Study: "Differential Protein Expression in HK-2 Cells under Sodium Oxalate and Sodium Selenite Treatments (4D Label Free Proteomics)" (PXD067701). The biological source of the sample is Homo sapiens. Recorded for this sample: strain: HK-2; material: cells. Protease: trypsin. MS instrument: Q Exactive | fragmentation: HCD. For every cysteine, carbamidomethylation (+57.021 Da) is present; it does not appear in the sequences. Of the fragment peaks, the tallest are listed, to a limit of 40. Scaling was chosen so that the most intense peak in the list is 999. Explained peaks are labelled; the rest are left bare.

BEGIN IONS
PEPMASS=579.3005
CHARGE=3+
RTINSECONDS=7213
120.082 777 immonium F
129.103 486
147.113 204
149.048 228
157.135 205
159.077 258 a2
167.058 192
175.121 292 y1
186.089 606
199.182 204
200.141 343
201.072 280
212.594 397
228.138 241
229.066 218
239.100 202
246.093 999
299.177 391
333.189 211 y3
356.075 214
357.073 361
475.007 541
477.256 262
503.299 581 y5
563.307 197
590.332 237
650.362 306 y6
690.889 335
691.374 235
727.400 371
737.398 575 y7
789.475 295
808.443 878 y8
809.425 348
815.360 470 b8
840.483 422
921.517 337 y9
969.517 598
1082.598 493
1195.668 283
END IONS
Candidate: DADQASNILASFGLSAR, probability 90%
Calculated monoisotopic mass: 1734.8537 Da
Matched intensity: 31%
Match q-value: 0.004
Protein match: Matrin-3 (MATR3, P43243)
Residues: 104-120
Organism: Homo sapiens
Stretches of unproven order: D1-I8, G13-L14, S15-A16